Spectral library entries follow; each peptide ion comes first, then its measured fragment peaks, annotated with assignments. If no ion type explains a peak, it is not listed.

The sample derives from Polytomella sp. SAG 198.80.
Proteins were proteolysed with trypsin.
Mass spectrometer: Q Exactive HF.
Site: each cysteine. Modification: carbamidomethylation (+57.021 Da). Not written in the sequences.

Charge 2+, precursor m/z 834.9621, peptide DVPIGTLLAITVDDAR
#1 175.118	9 y1
#2 183.149	10 PI-CO internal
#3 201.123	6 TV internal
#4 211.144	5 PI internal
#5 227.175	13 LL internal
#6 246.155	9 y2
#7 312.153	4 b3
#8 361.184	5 y3
#9 676.318	22 y6
#10 772.379	14 y7-NH3
#11 789.402	53 y7
#12 860.433	45 y8
#13 973.529	73 y9
#14 1086.597	88 y10
#15 1244.671	100 y12
Assignment confidence: very high, 99%